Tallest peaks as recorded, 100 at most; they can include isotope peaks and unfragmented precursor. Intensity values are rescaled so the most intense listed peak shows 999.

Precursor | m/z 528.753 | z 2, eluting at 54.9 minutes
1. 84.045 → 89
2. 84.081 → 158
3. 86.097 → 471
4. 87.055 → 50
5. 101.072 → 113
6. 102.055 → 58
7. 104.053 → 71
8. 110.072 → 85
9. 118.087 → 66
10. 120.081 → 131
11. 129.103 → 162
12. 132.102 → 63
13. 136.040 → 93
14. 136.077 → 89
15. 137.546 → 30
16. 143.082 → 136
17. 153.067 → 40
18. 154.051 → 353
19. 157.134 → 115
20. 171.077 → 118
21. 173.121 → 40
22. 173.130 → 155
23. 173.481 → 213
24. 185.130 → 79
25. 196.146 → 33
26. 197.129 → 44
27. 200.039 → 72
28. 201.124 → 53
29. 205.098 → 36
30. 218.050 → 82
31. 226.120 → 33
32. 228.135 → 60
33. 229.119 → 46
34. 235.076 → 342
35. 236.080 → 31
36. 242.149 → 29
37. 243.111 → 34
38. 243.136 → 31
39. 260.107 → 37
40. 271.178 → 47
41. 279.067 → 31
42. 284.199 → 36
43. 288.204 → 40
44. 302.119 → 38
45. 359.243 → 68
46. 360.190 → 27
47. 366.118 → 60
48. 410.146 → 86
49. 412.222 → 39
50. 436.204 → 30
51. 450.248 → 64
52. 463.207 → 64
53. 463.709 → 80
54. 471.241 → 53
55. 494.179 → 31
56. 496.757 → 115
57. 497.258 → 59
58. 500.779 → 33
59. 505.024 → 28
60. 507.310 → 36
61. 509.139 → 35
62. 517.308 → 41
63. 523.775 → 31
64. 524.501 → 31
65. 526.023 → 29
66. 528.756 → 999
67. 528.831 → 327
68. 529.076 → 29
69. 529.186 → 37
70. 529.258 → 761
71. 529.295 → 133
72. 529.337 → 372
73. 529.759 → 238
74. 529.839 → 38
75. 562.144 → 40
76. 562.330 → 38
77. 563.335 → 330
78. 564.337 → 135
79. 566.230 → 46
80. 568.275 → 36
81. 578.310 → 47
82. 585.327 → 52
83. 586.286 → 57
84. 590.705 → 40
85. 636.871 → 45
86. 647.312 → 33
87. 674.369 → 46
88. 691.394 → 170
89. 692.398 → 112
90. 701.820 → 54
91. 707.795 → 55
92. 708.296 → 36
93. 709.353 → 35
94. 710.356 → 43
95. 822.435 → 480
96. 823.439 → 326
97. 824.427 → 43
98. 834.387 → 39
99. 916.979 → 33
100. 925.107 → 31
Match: SM[+15.9949]MQGFARL - 0.99
PTMs: oxidation on M2 | Chemical formula: C44H73N13O13S2 | Theoretical neutral mass: 1055.4892 Da | Matched intensity: 43% | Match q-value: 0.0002 | Protein: Proteasome activator complex subunit 4 (PSME4, Q14997) | Measured neutral mass: 1055.491 Da | Order not fixed by the main ion series: S1-M2, G5-F6
Assigned peaks: y1 at 132.102; y2 at 288.204; y3 at 359.243; y5 at 563.335; y6 at 691.394; y7 at 822.435; b2 at 235.076; b3 at 366.118; b4 at 494.179; b8++ at 463.207; y2-NH3 at 271.178; y6-NH3 at 674.369; b2-CH4SO at 171.077; b3-CH4SO at 302.119; parent-CH4SO++ at 496.757; parent++ at 528.756; Imm-Q-NH3 at 84.045; Imm-L/I at 86.097; Imm-Q at 101.072; Imm-M at 104.053; Imm-F at 120.081; b2 M+1 at 236.080; parent-CH4SO++ M+1 at 497.258; y5 M+1 at 564.337; y6 M+1 at 692.398; y7 M+1 at 823.439

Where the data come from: The sample comes from Homo sapiens. Enzyme field: none; sample not digested. Spectra from Orbitrap Fusion, fragmentation method HCD.